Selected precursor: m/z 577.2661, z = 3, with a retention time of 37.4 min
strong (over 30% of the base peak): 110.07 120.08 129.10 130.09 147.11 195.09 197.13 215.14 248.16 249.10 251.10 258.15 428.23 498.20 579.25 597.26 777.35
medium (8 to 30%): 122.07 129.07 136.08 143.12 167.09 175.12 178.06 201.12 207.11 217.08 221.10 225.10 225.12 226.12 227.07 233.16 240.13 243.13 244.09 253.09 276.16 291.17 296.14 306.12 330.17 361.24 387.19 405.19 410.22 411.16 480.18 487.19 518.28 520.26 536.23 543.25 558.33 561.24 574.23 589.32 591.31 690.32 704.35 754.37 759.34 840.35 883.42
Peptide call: GHTDSVQDISFDHSGK (prob. 99%)
Theoretical neutral mass: 1728.7703 Da
Precursor error: +3.5 ppm
Explained intensity: 46%
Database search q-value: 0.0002
Taxon: Mus musculus
Interpreted peaks: 129.10 y1-H2O; 110.07 immonium H; 777.35 y7; 195.09 b2; 147.11 y1; 579.25 b6-H2O; 130.09 y1-NH3; 428.23 y4; 120.08 immonium F; 498.20 b5; 597.26 b6; 291.17 y3; 840.35 b8; 480.18 b5-H2O; 543.25 y5; 487.19 int(SFDH); 167.09 a2; 410.22 y4-H2O; 296.14 b3; 690.32 y6; 411.16 b4; 759.34 y7-H2O

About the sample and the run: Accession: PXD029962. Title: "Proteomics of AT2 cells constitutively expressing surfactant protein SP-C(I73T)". Organism: Mus musculus. Recorded for this sample: strain: C57BL/6J; material: isolated lung alveolar type 2 cells; genotype: wild type (WT/CreERT). Enzymatic digestion was performed using trypsin. Measured on Q Exactive HF (HCD).